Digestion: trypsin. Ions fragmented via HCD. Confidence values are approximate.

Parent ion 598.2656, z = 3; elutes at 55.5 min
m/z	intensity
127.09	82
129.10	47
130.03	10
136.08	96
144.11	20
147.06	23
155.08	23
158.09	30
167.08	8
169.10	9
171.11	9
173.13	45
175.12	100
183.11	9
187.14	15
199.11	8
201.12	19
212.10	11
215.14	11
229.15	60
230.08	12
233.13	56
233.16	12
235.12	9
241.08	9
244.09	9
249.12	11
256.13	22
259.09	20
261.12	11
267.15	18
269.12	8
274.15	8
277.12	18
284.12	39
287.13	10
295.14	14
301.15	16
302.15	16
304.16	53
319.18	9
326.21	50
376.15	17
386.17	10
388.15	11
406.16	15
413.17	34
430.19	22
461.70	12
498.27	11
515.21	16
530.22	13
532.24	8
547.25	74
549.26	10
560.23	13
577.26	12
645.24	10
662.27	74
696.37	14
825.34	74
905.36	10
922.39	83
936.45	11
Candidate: (+43.01)-KEEFFFPYDNEER - about even; or K(+43.01)EEFFFPYDNEER - less likely
The doubt is over which residue is modified.
Peaks accounted for for the first candidate:
175.12 → y1
304.16 → y2
547.25 → y4
662.27 → y5
825.34 → y6
922.39 → y7
461.70 → y7^2+
301.15 → b2
430.19 → b3
577.26 → b4
158.09 → y1-NH3
287.13 → y2-NH3
530.22 → y4-NH3
645.24 → y5-NH3
905.36 → y7-NH3
284.12 → b2-NH3
560.23 → b4-NH3
144.11 → a1
230.08 → int. DN
233.13 → int. PY-CO
244.09 → int. NE
249.12 → int. EF-CO
261.12 → int. PY
267.15 → int. FF-CO
277.12 → int. EF
295.14 → int. FF
376.15 → int. PYD
388.15 → int. EEF-H2O
406.16 → int. EEF
136.08 → imm Y